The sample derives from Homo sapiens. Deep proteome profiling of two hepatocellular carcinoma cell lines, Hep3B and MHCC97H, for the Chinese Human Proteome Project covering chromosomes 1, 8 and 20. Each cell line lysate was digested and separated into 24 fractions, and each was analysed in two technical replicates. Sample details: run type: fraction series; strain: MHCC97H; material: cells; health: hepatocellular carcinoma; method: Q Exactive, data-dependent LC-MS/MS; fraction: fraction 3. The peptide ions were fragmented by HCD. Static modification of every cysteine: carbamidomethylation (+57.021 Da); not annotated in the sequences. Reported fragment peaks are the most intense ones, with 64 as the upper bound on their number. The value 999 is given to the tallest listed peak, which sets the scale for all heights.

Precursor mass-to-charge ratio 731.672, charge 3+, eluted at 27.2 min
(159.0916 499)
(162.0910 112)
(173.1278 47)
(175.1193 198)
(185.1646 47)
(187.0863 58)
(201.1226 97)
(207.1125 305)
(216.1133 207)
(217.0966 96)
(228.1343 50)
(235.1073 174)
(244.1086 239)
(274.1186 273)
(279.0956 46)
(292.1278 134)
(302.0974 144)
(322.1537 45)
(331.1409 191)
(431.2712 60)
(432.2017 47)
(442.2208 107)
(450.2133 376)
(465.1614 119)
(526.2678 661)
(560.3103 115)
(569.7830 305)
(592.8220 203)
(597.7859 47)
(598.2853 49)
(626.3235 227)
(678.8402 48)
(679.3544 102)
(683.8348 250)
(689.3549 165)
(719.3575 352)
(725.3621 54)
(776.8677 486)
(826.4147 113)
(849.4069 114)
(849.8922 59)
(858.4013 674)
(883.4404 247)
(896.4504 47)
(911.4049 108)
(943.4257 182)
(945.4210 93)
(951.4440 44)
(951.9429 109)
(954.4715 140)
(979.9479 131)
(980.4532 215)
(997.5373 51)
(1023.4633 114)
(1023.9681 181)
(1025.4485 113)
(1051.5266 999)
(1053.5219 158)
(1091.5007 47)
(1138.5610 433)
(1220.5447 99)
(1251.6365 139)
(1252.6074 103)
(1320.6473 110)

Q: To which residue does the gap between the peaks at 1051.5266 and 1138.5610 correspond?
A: That is a gap of 87.0344, so it matches serine (S) (residue mass 87.0320).

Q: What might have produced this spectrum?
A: FSGWYDADLSPAGHEEAKRG
Confidence: very strong, 99%

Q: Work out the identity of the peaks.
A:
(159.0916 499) imm(W)
(162.0910 112) n/a
(173.1278 47) int. LS-CO
(175.1193 198) n/a
(185.1646 47) n/a
(187.0863 58) n/a
(201.1226 97) int. LS
(207.1125 305) a(2)
(216.1133 207) int. GW-CO
(217.0966 96) b(2)-H2O
(228.1343 50) n/a
(235.1073 174) b(2)
(244.1086 239) int. GW
(274.1186 273) b(3)-H2O
(279.0956 46) int. YD
(292.1278 134) b(3)
(302.0974 144) int. DAD
(322.1537 45) n/a
(331.1409 191) int. SGW
(431.2712 60) y(4)
(432.2017 47) n/a
(442.2208 107) y(8)++
(450.2133 376) n/a
(465.1614 119) int. YDAD
(526.2678 661) y(10)++
(560.3103 115) y(5)
(569.7830 305) y(11)++
(592.8220 203) n/a
(597.7859 47) n/a
(598.2853 49) n/a
(626.3235 227) y(12)++
(678.8402 48) n/a
(679.3544 102) n/a
(683.8348 250) y(13)++
(689.3549 165) y(6)
(719.3575 352) y(14)++
(725.3621 54) n/a
(776.8677 486) y(15)++
(826.4147 113) y(7)
(849.4069 114) n/a
(849.8922 59) y(16)-NH3++
(858.4013 674) y(16)++
(883.4404 247) y(8)
(896.4504 47) n/a
(911.4049 108) n/a
(943.4257 182) n/a
(945.4210 93) n/a
(951.4440 44) y(17)++
(951.9429 109) n/a
(954.4715 140) y(9)
(979.9479 131) y(18)++
(980.4532 215) y(18)++ 13C
(997.5373 51) n/a
(1023.4633 114) y(19)++
(1023.9681 181) y(19)++ 13C
(1025.4485 113) n/a
(1051.5266 999) y(10)
(1053.5219 158) n/a
(1091.5007 47) n/a
(1138.5610 433) y(11)
(1220.5447 99) n/a
(1251.6365 139) y(12)
(1252.6074 103) n/a
(1320.6473 110) n/a